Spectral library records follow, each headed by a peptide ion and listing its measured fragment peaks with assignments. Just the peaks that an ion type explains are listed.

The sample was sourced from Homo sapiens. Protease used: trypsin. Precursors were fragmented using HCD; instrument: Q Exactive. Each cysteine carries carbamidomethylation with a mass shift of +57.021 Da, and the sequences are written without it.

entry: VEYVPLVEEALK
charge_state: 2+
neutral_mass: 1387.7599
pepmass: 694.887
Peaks
102.055[4] (immonium E)
129.102[9] (y1-H2O)
136.075[27] (immonium Y)
147.112[3] (y1)
183.149[5] (internal PL-CO)
201.123[28] (a2)
211.144[8] (internal PL)
229.118[73] (b2)
235.144[15] (internal YV-CO)
263.139[3] (internal YV)
293.113[4] (internal EY)
310.212[6] (internal VPL)
331.233[3] (y3)
392.181[45] (b3)
439.254[6] (internal PLVE)
449.765[11] (y8++)
460.276[6] (y4)
568.296[9] (internal PLVEE)
589.318[8] (y5)
639.333[18] (internal PLVEEA)
688.386[9] (y6)
801.469[5] (y7)
898.521[100] (y8)
997.590[9] (y9)
1160.653[16] (y10)
$$$$
Estimated confidence: 99%

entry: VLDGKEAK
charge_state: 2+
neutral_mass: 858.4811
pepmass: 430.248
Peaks
129.102[22] (y1-H2O)
130.086[6] (y1-NH3)
147.113[11] (y1)
185.165[72] (a2)
186.124[5] (internal GK)
200.139[2] (y2-H2O)
213.160[15] (b2)
218.150[13] (y2)
229.118[3] (internal LD)
301.151[6] (internal DGK)
324.171[4] (y6++)
329.181[9] (y3-H2O)
347.193[8] (y3)
380.714[16] (y7++)
414.233[2] (internal LDGK)
475.287[2] (y4)
532.308[25] (y5)
629.324[8] (y6-H2O)
642.346[2] (b6)
647.335[100] (y6)
742.409[2] (y7-H2O)
760.419[41] (y7)
$$$$
Estimated confidence: 99%

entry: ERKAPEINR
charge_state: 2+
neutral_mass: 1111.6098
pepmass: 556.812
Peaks
112.087[10] (immonium R-NH3)
175.119[87] (y1)
269.124[27] (b2-NH3)
286.150[13] (b2)
402.245[28] (y3)
414.244[12] (b3)
483.777[11] (y8-NH3++)
492.290[100] (y8++)
547.807[85] (precursor-H2O++)
548.299[97] (precursor-NH3++)
628.339[45] (y5)
699.376[40] (y6)
711.376[34] (b6)
827.471[57] (y7)
938.504[29] (b8)
$$$$
Estimated confidence: 99%